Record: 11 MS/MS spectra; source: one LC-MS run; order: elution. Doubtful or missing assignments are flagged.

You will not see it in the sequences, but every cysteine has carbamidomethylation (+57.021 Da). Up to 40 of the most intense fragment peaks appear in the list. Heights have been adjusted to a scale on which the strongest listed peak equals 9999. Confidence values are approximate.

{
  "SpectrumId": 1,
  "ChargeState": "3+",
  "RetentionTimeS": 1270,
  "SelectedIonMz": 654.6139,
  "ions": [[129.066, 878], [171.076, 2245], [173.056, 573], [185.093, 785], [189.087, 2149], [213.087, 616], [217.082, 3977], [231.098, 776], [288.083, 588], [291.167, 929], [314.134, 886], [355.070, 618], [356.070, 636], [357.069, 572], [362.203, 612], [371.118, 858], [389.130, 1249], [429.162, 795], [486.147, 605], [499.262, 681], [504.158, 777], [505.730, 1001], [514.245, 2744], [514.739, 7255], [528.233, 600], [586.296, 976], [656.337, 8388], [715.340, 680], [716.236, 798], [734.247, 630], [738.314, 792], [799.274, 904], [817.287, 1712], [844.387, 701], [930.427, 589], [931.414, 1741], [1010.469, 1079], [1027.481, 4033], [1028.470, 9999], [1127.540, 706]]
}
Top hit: TDGDDTETVPSEQ(+0.98)SHASGK 99%
Mass error: +3.3 ppm
Share of listed intensity explained: 65%
Residues whose order the peaks leave open: T1-D2, G3-D4, T6-E7, S17-K19
Fragment annotation:
ion	m/z
int(DG)	173.06
int(PS)	185.09
a2	189.09
int(TE-H2O)	213.09
b2	217.08
int(TE)	231.10
int(DGD)	288.08
y3	291.17
int(PSE)	314.13
y4	362.20
b4-H2O	371.12
b4	389.13
b5-H2O	486.15
y5	499.26
b5	504.16
y10-H2O++	505.73
y10++	514.74
y6	586.30
y7	715.34
b7-H2O	716.24
b7	734.25
b8-H2O	817.29
y8	844.39
y9	931.41
y10-H2O	1010.47
y10	1028.47
y11	1127.54

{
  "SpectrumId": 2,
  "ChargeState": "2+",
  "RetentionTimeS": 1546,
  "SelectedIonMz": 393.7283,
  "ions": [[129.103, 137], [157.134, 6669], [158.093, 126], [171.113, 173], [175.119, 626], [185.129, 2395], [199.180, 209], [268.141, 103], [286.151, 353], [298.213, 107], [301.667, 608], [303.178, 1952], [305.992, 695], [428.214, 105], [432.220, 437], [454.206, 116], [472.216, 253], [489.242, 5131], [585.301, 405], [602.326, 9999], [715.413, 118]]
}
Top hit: AILGEQR 99%
Mass error: +3.2 ppm
Share of listed intensity explained: 96%
Residues whose order the peaks leave open: none
Fragment annotation:
ion	m/z
a2	157.13
y1-NH3	158.09
int(LG)	171.11
y1	175.12
b2	185.13
y2-NH3	286.15
b3	298.21
y5++	301.67
y2	303.18
int(LGEQ)	428.21
y3	432.22
y4-NH3	472.22
y4	489.24
y5-NH3	585.30
y5	602.33
y6	715.41

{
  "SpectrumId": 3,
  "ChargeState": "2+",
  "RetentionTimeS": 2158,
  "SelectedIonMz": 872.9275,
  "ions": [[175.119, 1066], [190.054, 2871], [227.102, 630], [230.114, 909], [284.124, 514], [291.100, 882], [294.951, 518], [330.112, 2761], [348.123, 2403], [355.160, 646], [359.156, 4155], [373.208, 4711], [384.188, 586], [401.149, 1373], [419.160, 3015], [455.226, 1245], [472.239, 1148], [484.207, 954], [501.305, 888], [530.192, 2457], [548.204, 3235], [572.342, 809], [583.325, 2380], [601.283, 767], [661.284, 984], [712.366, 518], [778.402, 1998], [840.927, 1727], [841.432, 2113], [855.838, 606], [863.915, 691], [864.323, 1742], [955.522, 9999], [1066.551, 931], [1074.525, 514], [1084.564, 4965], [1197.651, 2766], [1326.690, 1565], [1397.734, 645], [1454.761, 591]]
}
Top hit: (+42.01)-M(+15.99)TGAEIEPSAQAKPEK 99%
Mass error: +3.2 ppm
Share of listed intensity explained: 87%
Residues whose order the peaks leave open: P8-Q11, P14-K16
Fragment annotation:
ion	m/z
b1	190.05
b2-CH4SO	227.10
int(TGA)	230.11
b3-CH4SO	284.12
b2	291.10
b3-H2O	330.11
b3	348.12
b4-CH4SO	355.16
int(TGAE)	359.16
y3	373.21
int(PSAQ)	384.19
b4-H2O	401.15
b4	419.16
int(PSAQA)	455.23
b5-CH4SO	484.21
y4	501.31
b5-H2O	530.19
b5	548.20
y5	572.34
b6	661.28
y15++	778.40
parent-CH4SO++	840.93
parent-CH4SO++ iso1	841.43
parent-H2O++	863.92
y9	955.52
y10-H2O	1066.55
y10	1084.56
y11	1197.65
y12	1326.69
y13	1397.73
y14	1454.76

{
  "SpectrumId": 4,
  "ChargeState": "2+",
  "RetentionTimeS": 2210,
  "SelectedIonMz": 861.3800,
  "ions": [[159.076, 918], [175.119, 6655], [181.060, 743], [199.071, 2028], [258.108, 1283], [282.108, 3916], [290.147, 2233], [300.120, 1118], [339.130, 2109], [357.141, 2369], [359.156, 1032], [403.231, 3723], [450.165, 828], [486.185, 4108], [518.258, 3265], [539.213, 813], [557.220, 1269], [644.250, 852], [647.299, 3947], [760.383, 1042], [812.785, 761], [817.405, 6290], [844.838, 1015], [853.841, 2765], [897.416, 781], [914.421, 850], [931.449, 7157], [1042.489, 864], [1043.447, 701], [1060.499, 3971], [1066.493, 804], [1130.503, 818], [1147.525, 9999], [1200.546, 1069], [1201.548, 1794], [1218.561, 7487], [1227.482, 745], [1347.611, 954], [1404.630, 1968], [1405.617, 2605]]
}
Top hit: (+42.01)-SSTGEASENGLEDIDR 99%
Mass error: +3.9 ppm
Share of listed intensity explained: 81%
Residues whose order the peaks leave open: S1-T3
Fragment annotation:
ion	m/z
int(TG)	159.08
y1	175.12
b2-H2O	199.07
int(GEA)	258.11
y2	290.15
b3-H2O	300.12
b4-H2O	357.14
int(TGEA)	359.16
y3	403.23
b5-H2O	486.19
y4	518.26
b6-H2O	557.22
b7-H2O	644.25
y5	647.30
y6	760.38
y7	817.41
y8-NH3	914.42
y8	931.45
y9-H2O	1042.49
y9	1060.50
y10-NH3	1130.50
y10	1147.53
y11-H2O	1200.55
y11-NH3	1201.55
y11	1218.56
y12	1347.61
y13	1404.63

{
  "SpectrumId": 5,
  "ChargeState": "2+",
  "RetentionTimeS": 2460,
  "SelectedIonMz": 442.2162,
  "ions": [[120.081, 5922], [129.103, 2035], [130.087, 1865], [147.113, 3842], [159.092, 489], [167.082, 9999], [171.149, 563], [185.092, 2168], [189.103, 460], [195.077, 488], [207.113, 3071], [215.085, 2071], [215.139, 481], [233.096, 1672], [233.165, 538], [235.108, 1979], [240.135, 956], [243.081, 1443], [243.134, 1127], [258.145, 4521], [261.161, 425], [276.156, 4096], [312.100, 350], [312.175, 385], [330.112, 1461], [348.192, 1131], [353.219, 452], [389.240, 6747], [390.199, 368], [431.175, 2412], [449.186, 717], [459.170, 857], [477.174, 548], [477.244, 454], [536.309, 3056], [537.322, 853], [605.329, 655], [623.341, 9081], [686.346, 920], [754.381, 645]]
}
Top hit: Q(+0.98)MSFLEK 99%
Mass error: +2.4 ppm
Share of listed intensity explained: 69%
Residues whose order the peaks leave open: none
Fragment annotation:
ion	m/z
imm F	120.08
y1-H2O	129.10
y1-NH3	130.09
y1	147.11
int(SF-CO)	207.11
int(LE-CO)	215.14
a2	233.10
int(FL-CO)	233.17
int(SF)	235.11
b2-H2O	243.08
int(LE)	243.13
y2-H2O	258.15
int(FL)	261.16
y2	276.16
y5++	312.18
b3-H2O	330.11
int(SFL)	348.19
y3	389.24
y4	536.31
y5-H2O	605.33
y5	623.34
y6	754.38

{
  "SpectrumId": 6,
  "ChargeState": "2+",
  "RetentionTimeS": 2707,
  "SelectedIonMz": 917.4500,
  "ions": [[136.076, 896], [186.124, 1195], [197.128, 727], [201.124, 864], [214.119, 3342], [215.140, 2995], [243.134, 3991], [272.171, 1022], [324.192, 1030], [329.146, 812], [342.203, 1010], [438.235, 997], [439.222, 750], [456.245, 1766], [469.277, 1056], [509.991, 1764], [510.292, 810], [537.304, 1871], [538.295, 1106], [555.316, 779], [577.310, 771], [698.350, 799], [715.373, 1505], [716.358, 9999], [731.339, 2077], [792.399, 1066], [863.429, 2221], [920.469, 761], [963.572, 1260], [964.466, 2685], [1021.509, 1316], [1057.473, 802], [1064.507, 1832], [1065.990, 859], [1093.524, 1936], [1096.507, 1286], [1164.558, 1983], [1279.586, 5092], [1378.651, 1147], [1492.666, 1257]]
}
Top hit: ELVNVDAETFPGTQGQ(+0.98)K 55%; ELVNVDAETFPGTQ(+0.98)GQK 45%
Positional isomers that this scan does not fully resolve.
Fragment annotation for the first candidate:
ion	m/z
int(VN-CO)	186.12
int(VN)	214.12
a2	215.14
b2	243.13
b3-H2O	324.19
int(NVD)	329.15
b3	342.20
b4-H2O	438.24
b4-NH3	439.22
b4	456.25
b5-H2O	537.30
b5-NH3	538.30
b5	555.32
y7-H2O	698.35
y7	716.36
y8	863.43
y9	964.47
y10	1093.52
y11	1164.56
y12	1279.59
y13	1378.65

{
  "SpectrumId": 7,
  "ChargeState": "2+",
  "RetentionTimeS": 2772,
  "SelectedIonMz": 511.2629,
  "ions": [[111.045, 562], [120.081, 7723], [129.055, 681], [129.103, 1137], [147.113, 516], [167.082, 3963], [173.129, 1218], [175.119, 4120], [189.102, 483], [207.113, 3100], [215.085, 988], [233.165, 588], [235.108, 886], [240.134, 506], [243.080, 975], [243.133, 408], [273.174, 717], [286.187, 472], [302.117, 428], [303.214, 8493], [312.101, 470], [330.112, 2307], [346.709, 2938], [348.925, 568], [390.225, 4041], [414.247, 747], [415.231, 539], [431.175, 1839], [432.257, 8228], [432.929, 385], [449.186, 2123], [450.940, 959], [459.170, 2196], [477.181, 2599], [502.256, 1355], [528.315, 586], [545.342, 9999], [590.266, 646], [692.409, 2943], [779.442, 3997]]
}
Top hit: (-17.03)-QMSFLEKR 99%
Mass error: +4.9 ppm
Share of listed intensity explained: 85%
Residues whose order the peaks leave open: Q1-M2
Fragment annotation:
ion	m/z
imm F	120.08
y1	175.12
int(SF-CO)	207.11
a2	215.09
int(SF)	235.11
b2	243.08
int(LE)	243.13
y4++	273.17
y2-NH3	286.19
a3	302.12
y2	303.21
b3-H2O	312.10
b3	330.11
y5++	346.71
y6++	390.23
y3-H2O	414.25
y3-NH3	415.23
y3	432.26
a4	449.19
b4-H2O	459.17
b4	477.18
parent-H2O++	502.26
y4-NH3	528.32
y4	545.34
b5	590.27
y5	692.41
y6	779.44

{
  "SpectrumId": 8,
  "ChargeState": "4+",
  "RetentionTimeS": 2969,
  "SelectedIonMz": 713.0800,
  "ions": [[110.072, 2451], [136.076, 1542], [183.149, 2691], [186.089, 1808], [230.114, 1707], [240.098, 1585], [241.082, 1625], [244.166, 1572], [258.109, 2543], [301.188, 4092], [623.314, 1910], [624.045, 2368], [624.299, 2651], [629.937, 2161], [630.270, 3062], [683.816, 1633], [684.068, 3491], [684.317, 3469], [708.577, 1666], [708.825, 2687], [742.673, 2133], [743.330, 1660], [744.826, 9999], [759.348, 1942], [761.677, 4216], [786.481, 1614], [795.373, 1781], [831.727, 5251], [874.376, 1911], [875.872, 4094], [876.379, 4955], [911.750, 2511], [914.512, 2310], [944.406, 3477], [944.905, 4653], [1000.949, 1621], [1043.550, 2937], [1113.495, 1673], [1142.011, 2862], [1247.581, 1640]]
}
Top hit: (+42.01)-GQEPLGPGALHFDLRDDDDAEEEGPK 90%
Mass error: +4.3 ppm
Share of listed intensity explained: 70%
Residues whose order the peaks leave open: G1-E3, P4-L5, P7-A9, F12-D13, L14-D18, A20-E23, P25-K26
Fragment annotation:
ion	m/z
imm H	110.07
int(QE-CO)	230.11
int(QE-H2O)	240.10
y2	244.17
int(QE)	258.11
y3	301.19
y23++++	624.05
b6	624.30
y16+++	629.94
y16+++ iso1	630.27
parent-H2O++++	708.58
parent-NH3++++	708.83
y20+++	742.67
y13++	744.83
y7	759.35
y21+++	761.68
y23+++	831.73
y8	874.38
y15++	875.87
y15++ iso1	876.38
y16++	944.41
y16++ iso1	944.91
y17++	1000.95
y20++	1113.50
y21++	1142.01

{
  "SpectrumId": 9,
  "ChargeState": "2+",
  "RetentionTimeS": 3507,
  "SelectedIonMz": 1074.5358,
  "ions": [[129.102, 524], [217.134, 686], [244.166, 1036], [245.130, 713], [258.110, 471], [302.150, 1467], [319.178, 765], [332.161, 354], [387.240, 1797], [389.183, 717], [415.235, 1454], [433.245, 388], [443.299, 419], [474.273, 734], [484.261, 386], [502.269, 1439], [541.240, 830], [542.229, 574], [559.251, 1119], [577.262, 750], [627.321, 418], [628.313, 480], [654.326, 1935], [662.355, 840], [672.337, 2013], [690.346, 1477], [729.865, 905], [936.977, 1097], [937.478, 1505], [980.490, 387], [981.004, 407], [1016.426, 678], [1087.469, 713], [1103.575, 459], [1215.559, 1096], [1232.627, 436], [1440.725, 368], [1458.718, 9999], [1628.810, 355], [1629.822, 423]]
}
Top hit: STSPFGIPEEASEMLEAKPK 90%
Mass error: +5.3 ppm
Share of listed intensity explained: 69%
Residues whose order the peaks leave open: S1-T2, P4-F5, P8-E9, A11-E16, A17-K18, P19-K20
Fragment annotation:
ion	m/z
y1-H2O	129.10
int(PF-CO)	217.13
y2	244.17
int(PF)	245.13
b3-H2O	258.11
int(PFG)	302.15
int(SPF)	332.16
int(SPFG)	389.18
int(PFGI)	415.24
y4	443.30
b6-H2O	559.25
b6	577.26
a7	662.36
b7-H2O	672.34
b7	690.35
y13++	729.87
y17++	936.98
y17++ iso1	937.48
y18++	980.49
y10	1103.58
y11	1232.63
y13	1458.72
y15	1628.81
y15 iso1	1629.82

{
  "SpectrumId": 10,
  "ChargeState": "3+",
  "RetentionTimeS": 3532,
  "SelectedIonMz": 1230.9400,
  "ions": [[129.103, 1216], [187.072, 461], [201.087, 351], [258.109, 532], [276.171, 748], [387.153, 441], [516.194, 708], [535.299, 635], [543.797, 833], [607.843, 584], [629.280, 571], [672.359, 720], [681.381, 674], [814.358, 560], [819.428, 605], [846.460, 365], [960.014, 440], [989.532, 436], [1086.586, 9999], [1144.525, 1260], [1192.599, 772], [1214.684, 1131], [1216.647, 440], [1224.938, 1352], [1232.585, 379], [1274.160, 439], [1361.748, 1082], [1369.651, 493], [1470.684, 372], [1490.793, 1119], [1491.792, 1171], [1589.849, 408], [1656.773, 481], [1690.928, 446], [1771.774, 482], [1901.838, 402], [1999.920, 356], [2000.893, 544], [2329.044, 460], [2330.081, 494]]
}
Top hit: DAAEELNASSRPQTWDEVTVEFKPGLFHGVGFR with an M+1 precursor 90%
Share of listed intensity explained: 80%
Residues whose order the peaks leave open: D1-A2, N7-A8, S9-R11, P12-T14, E17-T19, G25-L26, G29-R33
Fragment annotation:
ion	m/z
b2	187.07
int(AE)	201.09
b3	258.11
int(FK)	276.17
b4	387.15
b5	516.19
y5	535.30
y10++	543.80
y11++	607.84
b6	629.28
y6	672.36
y12++	681.38
b8	814.36
y7	819.43
y17++	960.01
y9	989.53
y10	1086.59
b11	1144.53
y11	1214.68
parent-NH3+++	1224.94
y12	1361.75
b14	1470.68
y13	1490.79
y13 iso1	1491.79
y14	1589.85
b15	1656.77
b21	2329.04

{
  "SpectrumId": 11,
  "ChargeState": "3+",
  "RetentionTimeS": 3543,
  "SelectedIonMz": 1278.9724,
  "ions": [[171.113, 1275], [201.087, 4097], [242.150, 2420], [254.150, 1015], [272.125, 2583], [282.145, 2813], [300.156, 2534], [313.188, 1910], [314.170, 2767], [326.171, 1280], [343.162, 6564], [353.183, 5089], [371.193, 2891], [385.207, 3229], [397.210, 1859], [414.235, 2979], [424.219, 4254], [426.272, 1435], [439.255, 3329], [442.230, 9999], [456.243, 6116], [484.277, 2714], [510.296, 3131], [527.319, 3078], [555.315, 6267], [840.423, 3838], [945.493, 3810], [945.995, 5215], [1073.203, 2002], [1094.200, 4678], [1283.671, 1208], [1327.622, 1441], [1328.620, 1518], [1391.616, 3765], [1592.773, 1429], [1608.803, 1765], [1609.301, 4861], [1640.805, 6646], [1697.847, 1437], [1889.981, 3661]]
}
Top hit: EAVAALPPDVTTQSVM(+15.99)GFDPLPPSDTIYSYVRPER 60%
Fragment annotation:
ion	m/z
int(AV)	171.11
b2	201.09
int(AVA)	242.15
b3-H2O	282.15
b3	300.16
int(AVAA)	313.19
int(DPL)	326.17
b4-H2O	353.18
b4	371.19
a5	414.24
b5-H2O	424.22
b5	442.23
a6	527.32
b6	555.32
y14++	840.42
y16++	945.49
y16++ iso1	946.00
y10	1283.67
b16-H2O	1608.80
y29++	1640.81
y16	1889.98

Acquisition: The biological source of the sample is Homo sapiens. Protein digestion was performed with trypsin. Tandem mass spectra were obtained by HCD.